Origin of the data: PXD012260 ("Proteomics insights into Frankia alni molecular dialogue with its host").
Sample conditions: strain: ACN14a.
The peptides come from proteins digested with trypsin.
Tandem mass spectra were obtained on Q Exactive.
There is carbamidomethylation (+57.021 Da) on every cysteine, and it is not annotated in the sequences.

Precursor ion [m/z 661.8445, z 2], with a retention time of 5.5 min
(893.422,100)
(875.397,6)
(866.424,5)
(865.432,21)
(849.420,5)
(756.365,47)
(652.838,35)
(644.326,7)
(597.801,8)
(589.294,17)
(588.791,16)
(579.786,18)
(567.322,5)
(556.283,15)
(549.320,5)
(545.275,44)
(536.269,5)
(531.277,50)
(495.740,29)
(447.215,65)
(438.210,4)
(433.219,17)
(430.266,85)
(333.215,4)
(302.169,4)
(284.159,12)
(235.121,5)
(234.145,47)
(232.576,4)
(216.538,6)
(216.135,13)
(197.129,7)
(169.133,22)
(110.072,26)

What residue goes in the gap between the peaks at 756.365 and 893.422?
Difference 137.057, in line with histidine (H) (residue mass 137.059).

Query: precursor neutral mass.
1321.674 Da. Working: subtract the proton mass 1.00728 from the m/z, then multiply by 2.

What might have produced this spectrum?
QVRGDAEHPVSK
Reliability: secure

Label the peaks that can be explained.
  110.072 Imm-H
  169.133 int. PV-28
  197.129 int. PV
  216.135 y_2-18
  234.145 y_2
  284.159 int. PVS
  333.215 y_3
  430.266 y_4
  438.210 b_8-18^2
  447.215 b_8^2
  495.740 b_9^2
  536.269 b_10-18^2
  545.275 b_10^2
  549.320 y_5-18
  556.283 b_5
  567.322 y_5
  579.786 b_11-18^2
  588.791 b_11^2
  589.294 b_11^2 iso1
  652.838 p-18^2
  756.365 b_7
  865.432 a_8
  893.422 b_8

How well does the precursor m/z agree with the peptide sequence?
Calculation gives m/z 661.8442, hence an error of +0.4 ppm.

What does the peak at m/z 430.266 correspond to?
It is y_4 at m/z 430.266: the last 4 residues (PVSK), charge 1+.

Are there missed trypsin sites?
Missed cleavages: 1; C-terminal to R3.